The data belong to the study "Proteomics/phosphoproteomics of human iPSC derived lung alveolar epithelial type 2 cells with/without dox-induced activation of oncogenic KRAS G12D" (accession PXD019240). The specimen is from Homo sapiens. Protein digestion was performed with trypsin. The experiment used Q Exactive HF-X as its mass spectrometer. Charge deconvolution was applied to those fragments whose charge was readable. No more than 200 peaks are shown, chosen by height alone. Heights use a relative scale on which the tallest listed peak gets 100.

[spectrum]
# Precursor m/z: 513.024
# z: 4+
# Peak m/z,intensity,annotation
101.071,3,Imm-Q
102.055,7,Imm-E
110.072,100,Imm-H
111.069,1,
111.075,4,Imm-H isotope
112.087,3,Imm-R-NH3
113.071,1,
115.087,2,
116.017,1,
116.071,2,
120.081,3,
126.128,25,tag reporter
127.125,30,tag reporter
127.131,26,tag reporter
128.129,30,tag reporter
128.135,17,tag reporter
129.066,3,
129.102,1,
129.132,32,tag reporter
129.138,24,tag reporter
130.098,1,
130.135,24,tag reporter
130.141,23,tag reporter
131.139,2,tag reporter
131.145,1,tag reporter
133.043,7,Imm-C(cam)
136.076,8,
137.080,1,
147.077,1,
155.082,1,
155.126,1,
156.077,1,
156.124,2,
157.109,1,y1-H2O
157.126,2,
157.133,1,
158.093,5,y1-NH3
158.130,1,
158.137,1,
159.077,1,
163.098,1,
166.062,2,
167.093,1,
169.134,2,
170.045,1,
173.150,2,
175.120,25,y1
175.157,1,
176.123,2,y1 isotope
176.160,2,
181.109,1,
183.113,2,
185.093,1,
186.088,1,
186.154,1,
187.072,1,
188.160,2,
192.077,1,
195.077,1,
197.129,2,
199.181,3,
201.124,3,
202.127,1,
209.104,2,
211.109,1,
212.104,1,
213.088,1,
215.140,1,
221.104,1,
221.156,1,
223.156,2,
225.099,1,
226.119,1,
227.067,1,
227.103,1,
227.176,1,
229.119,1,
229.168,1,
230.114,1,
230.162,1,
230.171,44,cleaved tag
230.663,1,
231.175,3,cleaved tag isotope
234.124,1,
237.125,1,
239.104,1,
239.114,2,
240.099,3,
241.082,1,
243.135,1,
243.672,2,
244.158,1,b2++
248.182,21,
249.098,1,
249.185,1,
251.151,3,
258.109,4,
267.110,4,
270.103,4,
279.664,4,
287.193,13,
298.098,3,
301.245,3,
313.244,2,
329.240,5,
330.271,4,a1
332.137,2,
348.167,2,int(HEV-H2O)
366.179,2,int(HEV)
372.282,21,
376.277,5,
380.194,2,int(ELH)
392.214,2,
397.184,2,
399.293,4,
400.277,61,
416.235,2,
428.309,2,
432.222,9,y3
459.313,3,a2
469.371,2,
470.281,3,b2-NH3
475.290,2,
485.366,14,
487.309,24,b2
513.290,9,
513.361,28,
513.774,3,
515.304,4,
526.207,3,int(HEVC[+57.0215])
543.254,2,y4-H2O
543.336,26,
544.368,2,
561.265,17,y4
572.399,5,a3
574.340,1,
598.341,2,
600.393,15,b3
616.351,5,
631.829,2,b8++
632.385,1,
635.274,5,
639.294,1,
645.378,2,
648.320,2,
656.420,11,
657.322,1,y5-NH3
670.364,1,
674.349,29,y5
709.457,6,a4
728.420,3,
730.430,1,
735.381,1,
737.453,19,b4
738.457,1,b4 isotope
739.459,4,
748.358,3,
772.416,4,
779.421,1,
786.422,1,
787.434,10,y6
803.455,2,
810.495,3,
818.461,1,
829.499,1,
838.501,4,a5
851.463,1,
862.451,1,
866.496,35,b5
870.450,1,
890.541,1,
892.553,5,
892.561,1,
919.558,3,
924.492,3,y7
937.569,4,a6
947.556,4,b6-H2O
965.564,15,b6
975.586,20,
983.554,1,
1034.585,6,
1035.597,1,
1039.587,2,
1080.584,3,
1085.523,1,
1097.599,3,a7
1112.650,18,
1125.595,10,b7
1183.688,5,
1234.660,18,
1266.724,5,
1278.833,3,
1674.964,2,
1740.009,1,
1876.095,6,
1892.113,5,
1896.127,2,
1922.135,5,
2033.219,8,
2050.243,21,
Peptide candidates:
1. K[+229.1629]ELHEVC[+57.0215]HLLEQER (probable, 85%)
2. [+229.1629]-KELHEVC[+57.0215]HLLEQER (outside chance, 10%)
Same sequence; the site is what is uncertain.
Mods: a TMT 6/10/11-plex tag on K1 and carbamidomethylation on C7 | Calculated mass: 2048.0676 Da | Share of listed intensity explained: 55% | Bonds covered: 11 of 13 | Source protein: Rab GTPase-binding effector protein 1 (RABEP1, Q15276) | Residues: 257-270 | Species: Homo sapiens | Measured neutral mass: 2048.067 Da | Order not shown by the fragments: K1-E2, Q12-E13